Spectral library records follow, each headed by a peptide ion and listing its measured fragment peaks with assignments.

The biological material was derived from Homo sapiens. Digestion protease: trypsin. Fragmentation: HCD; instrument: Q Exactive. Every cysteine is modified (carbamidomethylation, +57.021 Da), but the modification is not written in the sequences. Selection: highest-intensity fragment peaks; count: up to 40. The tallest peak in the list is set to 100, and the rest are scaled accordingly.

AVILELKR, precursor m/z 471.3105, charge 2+
101.071 19
110.071 12
120.081 15
129.102 34
130.086 11
136.076 14
143.118 64 a(2)
145.097 13
147.113 13
171.113 39 b(2)
172.087 8
173.092 9
173.128 12
175.119 34 y(1)
183.055 11
183.113 7
185.165 31 internal VI-CO
190.064 10
199.180 13
201.033 14
201.123 7
213.160 12 internal VI
218.059 29
240.134 7
284.196 14 b(3)
329.715 12 y(5)^2
360.693 14
386.257 21 y(6)^2
416.297 18 y(3)
491.763 9
537.338 7
545.340 55 y(4)
658.423 100 y(5)
723.402 8
737.343 8
741.443 13
771.507 98 y(6)
810.435 20
836.411 7
881.470 14
Estimated confidence: almost certain, 98%

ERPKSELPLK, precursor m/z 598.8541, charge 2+
129.102 53 y(1)-H2O
130.086 36 y(1)-NH3
147.113 70 y(1)
175.119 23
183.055 15
183.149 22 internal LP-CO
186.106 11
211.144 28 internal LP
258.145 13
260.197 11 y(2)
269.124 24 b(2)-NH3
276.155 15
286.151 25 b(2)
324.228 11 internal LPL
353.160 9
357.249 73 y(3)
389.239 14
412.716 14
420.732 9 b(7)^2
453.271 13 internal ELPL
455.261 41
460.252 9 b(8)-H2O^2
469.258 36 b(8)^2
470.333 20 y(4)
511.803 41
525.799 17 b(9)^2
534.332 33 y(9)^2
576.297 21
589.778 16
589.846 40 prec-H2O^2
650.344 13
727.372 49 b(6)
812.461 36 a(7)
840.456 100 b(7)
865.403 20
876.438 12
911.554 27 y(8)
1022.597 26 a(9)
1050.593 42 b(9)
1068.607 10
Estimated confidence: almost certain, 99%

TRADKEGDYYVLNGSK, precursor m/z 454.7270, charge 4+
116.071 8
119.049 6
129.102 27 y(1)-H2O
130.086 10 y(1)-NH3
136.075 100 Imm-Y
147.112 16 y(1)
161.091 5
234.144 10 y(2)
291.165 23 y(3)
299.138 9
379.692 9 b(7)^2
388.181 16 y(4)-NH3
405.208 41 y(4)
437.205 18 b(8)^2
444.218 17 b(4)
461.249 5
493.787 7
496.226 14
501.262 9 y(5)-NH3
504.739 23
509.732 13 b(9)-H2O^2
518.292 51 y(5)
518.737 33 b(9)^2
572.313 6 b(5)
577.264 7
577.761 8
586.271 46
586.820 9
591.261 7 b(10)-H2O^2
600.269 13 b(10)^2
617.360 17 y(6)
632.371 6
635.804 13
701.355 6 b(6)
758.367 6
779.437 6
855.392 13 b(8)-H2O
873.403 19 b(8)
913.442 5
1036.466 10 b(9)
Estimated confidence: almost certain, 99%

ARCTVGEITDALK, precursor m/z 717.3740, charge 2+
110.071 12
120.081 10
129.102 77 y(1)-H2O
130.086 32 y(1)-NH3
136.075 12
147.113 63 y(1)
175.119 11
211.119 8 b(2)-NH3
215.139 15 internal IT
217.082 9 internal TD
242.186 8 y(2)-H2O
260.197 34 y(2)
331.233 33 y(3)
444.223 13 b(8)^2
446.260 11 y(4)
485.743 11 b(9)-H2O^2
494.746 11 b(9)^2
543.254 13 b(10)-H2O^2
547.310 10 y(5)
552.260 22 b(10)^2
563.284 13
587.778 11 b(11)^2
588.291 20 b(5)
634.321 11
699.355 18
708.371 12 prec-H2O^2
747.409 9
774.354 59 b(7)
846.457 14 y(8)
883.489 9
887.440 25 b(8)
919.495 12
964.511 12
988.487 9 b(9)
1103.512 100 b(10)
1174.549 84 b(11)
1192.618 11
1206.605 9 y(11)
1259.640 28 a(12)
1287.633 54 b(12)
Estimated confidence: almost certain, 99%

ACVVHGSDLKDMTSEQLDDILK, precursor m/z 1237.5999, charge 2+
110.071 16 Imm-H
137.508 25
137.563 16
138.055 14
232.075 25 b(2)
240.134 16
260.197 18 y(2)
331.143 49 b(3)
373.280 23 y(3)
430.211 16 b(4)
488.307 41 y(4)
539.275 28 a(5)
567.270 54 b(5)
603.333 20 y(5)
624.292 20 b(6)
716.418 15 y(6)
826.349 52 b(8)
844.476 15 y(7)
936.432 14 b(17)^2
939.434 32 b(9)
993.946 14 b(18)^2
1022.994 72 y(18)^2
1051.460 100 b(19)^2
1060.550 16 y(9)
1067.528 26 b(10)
1072.530 29 y(19)^2
1094.004 19
1108.002 42 b(20)^2
1161.597 16 y(10)
1164.545 33 b(21)^2
1182.555 32 b(11)
1228.591 50 prec-H2O^2
1292.639 33 y(11)
1313.597 14 b(12)
1407.665 30 y(12)
1630.711 17 b(15)
1648.854 28 y(14)
1907.926 46 y(17)
1986.889 16 b(18)
2044.988 18 y(18)
Estimated confidence: almost certain, 99%

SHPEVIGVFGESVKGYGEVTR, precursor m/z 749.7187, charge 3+
110.071 8 Imm-H
120.081 6 Imm-F
129.102 13
152.082 5
166.061 7
167.093 8
175.119 5 y(1)
179.093 5
195.088 9
197.103 19 a(2)
199.108 6 internal PE-CO
207.088 6 b(2)-H2O
208.072 24
225.098 100 b(2)
227.102 24 internal PE
326.171 30 internal PEV
439.254 6 internal PEVI
455.242 5 y(8)^2
496.276 7 internal PEVIG
561.299 6 y(5)
567.348 5
595.344 7 internal PEVIGV
714.857 7 y(13)^2
724.359 5 y(6)
781.382 33 y(7)
792.902 13 y(15)^2
819.433 6 b(8)
849.445 13 y(16)^2
898.978 9 y(17)^2
909.476 19 y(8)
963.501 4 y(18)^2
1008.545 5 y(9)
1012.027 40 y(19)^2
1095.578 12 y(10)
1224.618 5 y(11)
1281.641 19 y(12)
1428.708 27 y(13)
1527.778 5 y(14)
1584.799 18 y(15)
1697.878 5 y(16)
Estimated confidence: almost certain, 99%